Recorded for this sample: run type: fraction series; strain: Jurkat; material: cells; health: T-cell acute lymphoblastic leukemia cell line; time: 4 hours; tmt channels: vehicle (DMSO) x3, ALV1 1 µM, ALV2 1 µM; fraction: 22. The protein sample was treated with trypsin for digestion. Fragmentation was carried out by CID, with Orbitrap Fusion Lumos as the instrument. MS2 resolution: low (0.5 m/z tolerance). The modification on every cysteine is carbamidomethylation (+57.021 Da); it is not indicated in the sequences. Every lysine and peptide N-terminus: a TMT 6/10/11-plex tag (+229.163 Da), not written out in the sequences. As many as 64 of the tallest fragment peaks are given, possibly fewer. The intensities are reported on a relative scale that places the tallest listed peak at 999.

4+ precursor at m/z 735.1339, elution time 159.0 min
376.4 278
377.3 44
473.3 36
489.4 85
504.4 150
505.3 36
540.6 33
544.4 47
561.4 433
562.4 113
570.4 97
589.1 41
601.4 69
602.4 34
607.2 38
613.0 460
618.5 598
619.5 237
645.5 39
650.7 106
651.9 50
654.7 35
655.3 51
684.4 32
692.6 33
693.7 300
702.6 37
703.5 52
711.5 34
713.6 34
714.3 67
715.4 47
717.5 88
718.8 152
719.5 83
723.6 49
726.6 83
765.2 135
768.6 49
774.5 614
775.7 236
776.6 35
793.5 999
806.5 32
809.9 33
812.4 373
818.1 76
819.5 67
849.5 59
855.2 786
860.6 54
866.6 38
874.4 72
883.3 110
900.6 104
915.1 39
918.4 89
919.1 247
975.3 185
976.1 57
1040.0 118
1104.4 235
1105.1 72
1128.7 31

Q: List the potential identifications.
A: VHSHSAEMEAQLSQALEELGGQK, probability 0.99

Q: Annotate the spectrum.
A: 376.4: y1 | 377.3: y1 13C | 489.4: b7²⁺ | 504.4: y2 | 505.3: y2 13C | 544.4: y3-NH3 | 561.4: y3 | 562.4: y3 13C | 601.4: y4-NH3 | 602.4: y4-NH3 13C | 613.0: b15³⁺ | 618.5: y4 | 650.7: b16³⁺ | 693.7: b17³⁺ | 718.8: b11²⁺ | 774.5: b19³⁺ | 793.5: b20³⁺ | 812.4: b21³⁺ | 855.2: b22³⁺ | 860.6: y6 | 883.3: b14²⁺ | 918.4: b15²⁺ | 975.3: b16²⁺ | 1040.0: b17²⁺ | 1104.4: b18²⁺

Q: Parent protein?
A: Mitotic spindle assembly checkpoint protein MAD1 (MAD1L1, Q9Y6D9), residues 445 to 467.

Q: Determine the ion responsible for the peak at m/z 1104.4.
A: m/z: 1104.4 | Ion: b18²⁺ | Description: the first 18 residues (VHSHSAEMEAQLSQALEE), charge 2+